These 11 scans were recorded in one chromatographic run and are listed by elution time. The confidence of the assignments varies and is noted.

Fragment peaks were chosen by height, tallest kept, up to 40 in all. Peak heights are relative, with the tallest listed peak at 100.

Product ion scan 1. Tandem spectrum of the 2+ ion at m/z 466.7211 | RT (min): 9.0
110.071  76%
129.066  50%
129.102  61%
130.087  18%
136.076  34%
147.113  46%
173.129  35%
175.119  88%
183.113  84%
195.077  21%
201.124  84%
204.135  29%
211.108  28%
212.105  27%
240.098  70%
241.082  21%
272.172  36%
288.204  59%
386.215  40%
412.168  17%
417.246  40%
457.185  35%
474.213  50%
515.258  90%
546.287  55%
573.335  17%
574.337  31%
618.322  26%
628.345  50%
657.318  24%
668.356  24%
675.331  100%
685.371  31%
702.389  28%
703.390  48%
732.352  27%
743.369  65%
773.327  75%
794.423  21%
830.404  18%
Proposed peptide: EQEEELR - 0.95
Molecular formula: C37H61N11O17
Assignments: 175.12 -> y1+; 288.20 -> y2+; 417.25 -> y3+; 546.29 -> y4+; 675.33 -> y5+; 657.32 -> y5-H2O+; 240.10 -> b2-H2O+; 241.08 -> b2-NH3+
Probable co-eluting peptide: KGC(cam)QPSDIENPR, charge 3, m/z 467.56; its peaks: 272.17 -> y2+; 386.22 -> y3+; 474.21 -> b4+; 515.26 -> y4+; 628.35 -> y5+; 743.37 -> y6+; 773.33 -> b7+; 830.40 -> y7+

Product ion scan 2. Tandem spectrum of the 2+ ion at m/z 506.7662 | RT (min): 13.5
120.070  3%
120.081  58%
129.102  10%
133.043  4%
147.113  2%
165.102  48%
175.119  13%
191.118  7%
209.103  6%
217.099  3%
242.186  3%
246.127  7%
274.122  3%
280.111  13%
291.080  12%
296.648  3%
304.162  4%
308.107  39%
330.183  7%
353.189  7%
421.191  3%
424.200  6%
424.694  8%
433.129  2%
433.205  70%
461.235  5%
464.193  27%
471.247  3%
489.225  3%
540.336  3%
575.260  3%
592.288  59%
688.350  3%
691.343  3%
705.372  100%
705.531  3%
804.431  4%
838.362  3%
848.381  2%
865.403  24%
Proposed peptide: not identified
Some peaks fit a peptide that may have been co-isolated: FC(cam)LKC(cam)ER, charge 2, m/z 506.74; its peaks: 175.12 -> y1+; 304.16 -> y2+; 308.11 -> b2+; 421.19 -> b3+; 464.19 -> y3+; 592.29 -> y4+; 705.37 -> y5+; 838.36 -> b6+; 865.40 -> y6+

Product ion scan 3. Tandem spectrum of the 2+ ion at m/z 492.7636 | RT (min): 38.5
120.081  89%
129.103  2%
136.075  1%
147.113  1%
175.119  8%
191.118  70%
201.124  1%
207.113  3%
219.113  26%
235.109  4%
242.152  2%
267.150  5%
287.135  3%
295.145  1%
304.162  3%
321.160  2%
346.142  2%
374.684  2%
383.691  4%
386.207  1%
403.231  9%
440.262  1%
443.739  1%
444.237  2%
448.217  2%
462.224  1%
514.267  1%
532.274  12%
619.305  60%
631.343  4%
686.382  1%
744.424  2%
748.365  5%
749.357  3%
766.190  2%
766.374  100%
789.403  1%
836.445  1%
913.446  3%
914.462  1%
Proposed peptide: unassigned
Some peaks fit a peptide that may have been co-isolated: AFFSEVER, charge 2, m/z 492.74; its peaks: 175.12 -> y1+; 219.11 -> b2+; 304.16 -> y2+; 403.23 -> y3+; 532.27 -> y4+; 619.31 -> y5+; 766.37 -> y6+; 913.45 -> y7+

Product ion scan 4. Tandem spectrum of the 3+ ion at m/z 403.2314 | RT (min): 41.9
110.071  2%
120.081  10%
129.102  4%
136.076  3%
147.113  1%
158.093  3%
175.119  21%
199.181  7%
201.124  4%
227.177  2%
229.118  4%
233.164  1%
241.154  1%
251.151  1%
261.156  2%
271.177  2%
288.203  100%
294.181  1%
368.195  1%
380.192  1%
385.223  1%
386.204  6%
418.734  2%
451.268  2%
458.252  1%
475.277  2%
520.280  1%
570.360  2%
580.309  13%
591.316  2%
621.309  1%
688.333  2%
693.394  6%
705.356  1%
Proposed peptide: no confident match

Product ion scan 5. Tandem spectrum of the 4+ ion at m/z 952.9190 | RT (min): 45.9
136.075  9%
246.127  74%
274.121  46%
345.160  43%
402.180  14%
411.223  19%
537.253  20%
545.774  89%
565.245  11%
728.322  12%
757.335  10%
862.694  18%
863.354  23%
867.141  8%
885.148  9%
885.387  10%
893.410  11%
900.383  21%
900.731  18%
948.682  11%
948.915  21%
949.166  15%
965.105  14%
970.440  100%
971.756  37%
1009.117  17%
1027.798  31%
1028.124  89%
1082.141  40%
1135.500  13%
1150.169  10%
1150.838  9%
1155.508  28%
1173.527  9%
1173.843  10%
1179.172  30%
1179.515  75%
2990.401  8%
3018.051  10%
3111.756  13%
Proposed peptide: C(cam)LAGYYGDPIIGSGDHC(cam)RPC(cam)PC(cam)PDGPDSGRQFAR - 0.90
Molecular formula: C159H238N50O52S4
Assignments: 411.22 -> y7++; 545.77 -> y10++; 1135.50 -> y19++; 757.34 -> y19+++; 862.69 -> y23+++; 900.38 -> y24+++; 970.44 -> y26+++; 1027.80 -> y28+++; 1082.14 -> y29+++; 1155.51 -> y31+++; 1179.17 -> y32+++; 274.12 -> b2+; 345.16 -> b3+; 402.18 -> b4+; 565.25 -> b5+; 537.25 -> y10-NH3++; 246.13 -> a2+; 136.08 -> imm. Y; 1028.12 -> y28+++ M+1; 1179.52 -> y32+++ M+1

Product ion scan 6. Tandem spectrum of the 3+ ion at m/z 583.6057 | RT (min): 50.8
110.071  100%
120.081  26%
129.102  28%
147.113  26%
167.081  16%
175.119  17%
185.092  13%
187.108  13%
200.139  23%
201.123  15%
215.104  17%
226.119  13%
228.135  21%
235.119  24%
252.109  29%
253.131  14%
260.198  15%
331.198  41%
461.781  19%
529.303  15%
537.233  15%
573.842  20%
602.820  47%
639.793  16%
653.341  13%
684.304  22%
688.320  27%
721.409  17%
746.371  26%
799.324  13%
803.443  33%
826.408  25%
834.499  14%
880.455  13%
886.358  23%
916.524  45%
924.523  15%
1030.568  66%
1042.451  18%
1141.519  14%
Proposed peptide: EMLPHVGVSDFC(cam)ETK - 0.99
Molecular formula: C75H117N19O25S2
Assignments: 147.11 -> y1+; 537.23 -> y4+; 684.30 -> y5+; 799.32 -> y6+; 886.36 -> y7+; 1042.45 -> y9+; 1141.52 -> y10+; 639.79 -> y11++; 688.32 -> y12++; 129.10 -> y1-H2O+; 746.37 -> b7-H2O+; 110.07 -> imm. H; 120.08 -> imm. F

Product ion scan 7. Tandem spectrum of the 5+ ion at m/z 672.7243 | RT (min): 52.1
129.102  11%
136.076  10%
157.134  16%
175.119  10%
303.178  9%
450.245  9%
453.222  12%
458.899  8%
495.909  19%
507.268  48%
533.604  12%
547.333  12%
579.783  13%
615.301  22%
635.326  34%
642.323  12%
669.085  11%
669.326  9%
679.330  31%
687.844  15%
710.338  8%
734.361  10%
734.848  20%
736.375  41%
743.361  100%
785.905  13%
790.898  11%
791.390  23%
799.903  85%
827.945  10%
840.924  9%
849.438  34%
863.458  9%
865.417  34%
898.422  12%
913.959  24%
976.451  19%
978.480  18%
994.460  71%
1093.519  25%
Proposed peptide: unidentified
Some peaks fit a peptide that may have been co-isolated: RLQEDKEQMAQQLVEETQGFQR, charge 4, m/z 673.59; its peaks: 175.12 -> y1+; 303.18 -> y2+; 450.25 -> y3+; 507.27 -> y4+; 635.33 -> y5+; 642.32 -> b5+; 736.38 -> y6+; 865.42 -> y7+; 994.46 -> y8+

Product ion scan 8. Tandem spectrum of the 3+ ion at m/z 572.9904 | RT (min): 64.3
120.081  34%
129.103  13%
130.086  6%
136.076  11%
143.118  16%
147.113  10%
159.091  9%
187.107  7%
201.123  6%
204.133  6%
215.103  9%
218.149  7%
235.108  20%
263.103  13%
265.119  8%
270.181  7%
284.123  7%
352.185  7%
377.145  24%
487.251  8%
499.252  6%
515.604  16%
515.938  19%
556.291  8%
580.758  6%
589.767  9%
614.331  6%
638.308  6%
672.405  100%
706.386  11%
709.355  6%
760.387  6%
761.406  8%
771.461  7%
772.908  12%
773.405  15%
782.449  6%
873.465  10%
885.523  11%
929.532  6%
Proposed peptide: not identified

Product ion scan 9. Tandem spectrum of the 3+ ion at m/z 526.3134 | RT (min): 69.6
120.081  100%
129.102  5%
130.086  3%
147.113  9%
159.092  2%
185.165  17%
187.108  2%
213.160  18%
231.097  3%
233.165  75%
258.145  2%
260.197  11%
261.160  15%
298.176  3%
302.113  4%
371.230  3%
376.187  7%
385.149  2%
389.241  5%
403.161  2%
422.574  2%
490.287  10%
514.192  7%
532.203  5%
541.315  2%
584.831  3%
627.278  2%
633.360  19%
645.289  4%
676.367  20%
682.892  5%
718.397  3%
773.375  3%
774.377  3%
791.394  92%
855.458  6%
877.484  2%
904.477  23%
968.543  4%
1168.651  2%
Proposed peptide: unidentified
Some peaks fit a peptide that may have been co-isolated: FLDWTELK, charge 2, m/z 526.28; its peaks: 147.11 -> y1+; 260.20 -> y2+; 261.16 -> b2+; 376.19 -> b3+; 389.24 -> y3+; 490.29 -> y4+; 676.37 -> y5+; 791.39 -> y6+; 904.48 -> y7+

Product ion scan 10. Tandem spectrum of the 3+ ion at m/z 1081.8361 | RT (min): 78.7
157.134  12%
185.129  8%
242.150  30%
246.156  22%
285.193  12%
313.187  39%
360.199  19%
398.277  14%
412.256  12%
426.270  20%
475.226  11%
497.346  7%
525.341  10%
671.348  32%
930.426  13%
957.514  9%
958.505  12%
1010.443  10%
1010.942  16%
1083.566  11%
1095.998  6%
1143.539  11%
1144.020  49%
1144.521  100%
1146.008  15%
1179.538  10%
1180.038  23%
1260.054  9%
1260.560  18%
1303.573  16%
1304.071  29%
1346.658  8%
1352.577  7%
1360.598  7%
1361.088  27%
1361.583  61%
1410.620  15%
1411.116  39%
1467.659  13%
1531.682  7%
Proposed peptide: no peptide assigned

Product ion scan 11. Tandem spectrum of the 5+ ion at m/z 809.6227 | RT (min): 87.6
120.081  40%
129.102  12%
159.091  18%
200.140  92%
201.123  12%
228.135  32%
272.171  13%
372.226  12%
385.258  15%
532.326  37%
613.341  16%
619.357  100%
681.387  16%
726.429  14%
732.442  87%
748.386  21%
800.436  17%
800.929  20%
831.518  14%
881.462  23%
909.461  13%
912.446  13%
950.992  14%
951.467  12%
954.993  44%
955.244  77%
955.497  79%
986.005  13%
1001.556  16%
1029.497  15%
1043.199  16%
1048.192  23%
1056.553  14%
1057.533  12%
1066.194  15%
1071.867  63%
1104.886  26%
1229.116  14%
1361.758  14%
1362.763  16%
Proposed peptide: NLGDVGEKETETEVLLLEHDVPHQPFSQAVLSFLPR - 0.90
Molecular formula: C181H283N47O58
Assignments: 272.17 -> y2+; 385.26 -> y3+; 532.33 -> y4+; 619.36 -> y5+; 732.44 -> y6+; 831.52 -> y7+; 1361.76 -> y12+; 681.39 -> y12++; 228.14 -> b2+; 1048.19 -> b28+++; 1071.87 -> b29+++; 1104.89 -> b30+++; 200.14 -> a2+; 201.12 -> LS internal; 120.08 -> imm. F; 1362.76 -> y12+ M+1

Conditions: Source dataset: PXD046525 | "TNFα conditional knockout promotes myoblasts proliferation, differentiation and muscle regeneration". Sample origin: Mus musculus. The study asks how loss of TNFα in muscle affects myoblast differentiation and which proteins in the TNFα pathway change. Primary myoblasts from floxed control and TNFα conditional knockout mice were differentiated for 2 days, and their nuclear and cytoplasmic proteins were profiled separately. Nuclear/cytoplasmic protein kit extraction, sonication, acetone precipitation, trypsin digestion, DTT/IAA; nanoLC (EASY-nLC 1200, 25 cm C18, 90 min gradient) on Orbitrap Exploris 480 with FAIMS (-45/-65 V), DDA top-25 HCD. Conditions of this sample: material: primary myoblasts; genotype: floxed control (Tnf flox); time: 2 days differentiation; extract: nuclear protein fraction. The proteins had been digested by trypsin. Spectra from Orbitrap Exploris 480, fragmentation method HCD.